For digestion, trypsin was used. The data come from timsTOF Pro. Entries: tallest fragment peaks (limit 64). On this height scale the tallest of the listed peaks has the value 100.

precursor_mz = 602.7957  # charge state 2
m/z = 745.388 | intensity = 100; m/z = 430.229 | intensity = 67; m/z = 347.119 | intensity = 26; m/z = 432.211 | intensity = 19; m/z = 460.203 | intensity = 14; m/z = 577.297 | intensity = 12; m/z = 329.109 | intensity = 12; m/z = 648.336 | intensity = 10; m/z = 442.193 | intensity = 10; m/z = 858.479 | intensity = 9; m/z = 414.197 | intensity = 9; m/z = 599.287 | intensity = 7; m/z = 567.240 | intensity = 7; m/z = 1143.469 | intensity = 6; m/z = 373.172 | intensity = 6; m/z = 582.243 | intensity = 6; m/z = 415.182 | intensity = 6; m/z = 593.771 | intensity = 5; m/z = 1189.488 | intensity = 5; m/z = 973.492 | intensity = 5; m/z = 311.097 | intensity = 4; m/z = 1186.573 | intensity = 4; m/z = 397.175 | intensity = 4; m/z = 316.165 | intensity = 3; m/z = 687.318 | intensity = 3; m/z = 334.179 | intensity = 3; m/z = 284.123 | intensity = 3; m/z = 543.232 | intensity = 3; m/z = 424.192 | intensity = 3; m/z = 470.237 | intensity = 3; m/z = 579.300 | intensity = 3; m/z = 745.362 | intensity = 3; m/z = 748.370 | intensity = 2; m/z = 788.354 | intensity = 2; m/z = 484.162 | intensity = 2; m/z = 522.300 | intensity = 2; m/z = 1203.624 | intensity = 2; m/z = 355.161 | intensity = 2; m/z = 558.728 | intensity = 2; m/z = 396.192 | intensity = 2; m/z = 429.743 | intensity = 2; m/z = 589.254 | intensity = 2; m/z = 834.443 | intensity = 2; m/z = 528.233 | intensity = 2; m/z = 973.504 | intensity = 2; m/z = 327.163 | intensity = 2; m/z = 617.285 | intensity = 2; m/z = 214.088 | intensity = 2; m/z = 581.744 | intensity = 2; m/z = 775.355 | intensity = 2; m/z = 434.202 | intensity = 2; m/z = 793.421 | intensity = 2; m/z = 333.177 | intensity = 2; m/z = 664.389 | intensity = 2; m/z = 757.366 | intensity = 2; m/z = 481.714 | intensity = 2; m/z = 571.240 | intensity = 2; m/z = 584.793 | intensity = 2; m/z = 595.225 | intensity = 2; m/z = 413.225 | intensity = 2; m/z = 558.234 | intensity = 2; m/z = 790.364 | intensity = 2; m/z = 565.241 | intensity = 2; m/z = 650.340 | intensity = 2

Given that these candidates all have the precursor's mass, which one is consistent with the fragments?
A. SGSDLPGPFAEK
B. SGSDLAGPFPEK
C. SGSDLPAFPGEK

Best fit: C
The b and y ion matches total 7 for A, 6 for B and 11 for C.

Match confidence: secure, 99%
Annotated peaks:
| m/z | ion |
|---|---|
| 284.123 | int(PGE) |
| 316.165 | int(PAF) |
| 329.109 | b4-H2O |
| 333.177 | y3 |
| 347.119 | b4 |
| 373.172 | int(GSDL) |
| 429.743 | y8++ |
| 430.229 | y4 |
| 432.211 | a5 |
| 442.193 | b5-H2O |
| 460.203 | b5 |
| 470.237 | int(PAFPG) |
| 577.297 | y5 |
| 599.287 | int(PAFPGE) |
| 648.336 | y6 |
| 745.388 | y7 |
| 775.355 | b8 |
| 858.479 | y8 |
| 973.504 | y9 |